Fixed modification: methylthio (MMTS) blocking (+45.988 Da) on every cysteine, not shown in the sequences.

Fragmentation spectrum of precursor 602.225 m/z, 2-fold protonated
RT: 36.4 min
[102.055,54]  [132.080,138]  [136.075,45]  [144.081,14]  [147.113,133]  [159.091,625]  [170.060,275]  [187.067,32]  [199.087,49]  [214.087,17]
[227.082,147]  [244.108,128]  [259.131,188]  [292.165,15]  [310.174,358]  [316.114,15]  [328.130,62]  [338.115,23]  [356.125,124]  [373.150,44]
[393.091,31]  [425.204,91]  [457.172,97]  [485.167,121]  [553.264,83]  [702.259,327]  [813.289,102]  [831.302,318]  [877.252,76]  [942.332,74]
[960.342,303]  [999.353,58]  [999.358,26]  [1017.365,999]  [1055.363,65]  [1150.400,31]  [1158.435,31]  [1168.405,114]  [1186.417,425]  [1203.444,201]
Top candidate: WGEECQDYK [near certain, 99%]
Molecular formula: C51H70N12O18S2 | Calculated mass: 1202.4372 Da | Cleavages seen: 8 of 8 | Observed mass: 1202.435 Da | Stretches of unproven order: none
Peak labels: 102.055 [Imm-E], 136.075 [Imm-Y], 147.113 [y1+], 159.091 [Imm-W], 244.108 [b2+], 292.165 [y2-H2O+], 310.174 [y2+], 316.114 [GEE internal], 373.150 [b3+], 393.091 [CQD internal], 425.204 [y3+], 553.264 [y4+], 702.259 [y5+], 813.289 [y6-H2O+], 831.302 [y6+], 877.252 [b7-NH3+], 942.332 [y7-H2O+], 960.342 [y7+], 999.353 [y8-H2O+], 1017.365 [y8+], 1203.444 [prec+]

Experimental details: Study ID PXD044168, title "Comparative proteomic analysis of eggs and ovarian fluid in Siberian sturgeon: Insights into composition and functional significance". The specimen is from Acipenser baerii. Protease for the digest: trypsin. MS/MS acquired on Orbitrap Exploris 480.